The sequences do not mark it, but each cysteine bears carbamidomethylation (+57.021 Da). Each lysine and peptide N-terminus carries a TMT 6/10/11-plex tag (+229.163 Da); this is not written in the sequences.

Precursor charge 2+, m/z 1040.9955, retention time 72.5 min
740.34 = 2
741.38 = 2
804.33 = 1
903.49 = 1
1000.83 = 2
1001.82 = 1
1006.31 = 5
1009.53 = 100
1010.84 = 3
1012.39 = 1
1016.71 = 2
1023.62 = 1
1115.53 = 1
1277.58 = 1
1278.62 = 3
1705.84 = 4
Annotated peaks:
804.33	b5
Sequence: M[+15.9949]PSQDYVLTYNYEGR
P(correct): 60%
Neutral mass: 2079.976 Da

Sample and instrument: Sample organism: Homo sapiens. The sample: fraction: 18. Proteolysis was carried out with trypsin. Instrument: Orbitrap Fusion Lumos, CID. Low-resolution MS/MS; allow 0.5 m/z on fragment masses.